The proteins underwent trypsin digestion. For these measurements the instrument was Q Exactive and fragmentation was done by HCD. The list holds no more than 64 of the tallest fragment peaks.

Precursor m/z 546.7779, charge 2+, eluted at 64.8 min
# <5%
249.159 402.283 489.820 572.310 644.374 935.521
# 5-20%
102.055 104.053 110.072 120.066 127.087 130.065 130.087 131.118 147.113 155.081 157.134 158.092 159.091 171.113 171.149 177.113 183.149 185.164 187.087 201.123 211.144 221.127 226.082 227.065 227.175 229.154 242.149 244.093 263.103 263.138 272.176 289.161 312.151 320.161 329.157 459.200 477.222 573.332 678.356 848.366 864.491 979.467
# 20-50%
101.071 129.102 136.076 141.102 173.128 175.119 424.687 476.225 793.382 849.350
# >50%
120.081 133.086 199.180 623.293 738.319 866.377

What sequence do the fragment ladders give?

Converting the precursor at m/z 546.7779 (2+) to neutral mass gives 1091.541 Da.

The y series goes from the C-terminus, and its starting value is water plus a proton (19.018):
y1 175.119: +156.101 = R
y2 289.161: +114.042 = N
y 678.356: +389.195 = an unassigned stretch
y 793.382: +115.026 = D
y 979.467: +186.085 = W
Gap between the last y ion and the whole peptide (MH+): 113.08 = L/I

Putting the steps together: LWD[gap 389.195]NR. This is not a full sequence. Leu and Ile weigh the same, so both are written L.

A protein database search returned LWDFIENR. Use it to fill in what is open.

389.195: FIE, 389.195 by calculation
Calculated mass 1091.540 Da; observed 1091.541 Da.

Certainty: 0.99
Annotated peaks: 102.055 [immonium E], 120.081 [immonium F], 158.092 [y1-NH3], 159.091 [immonium W], 175.119 [y1], 272.176 [a2], 289.161 [y2], 678.356 [y5], 793.382 [y6], 979.467 [y7]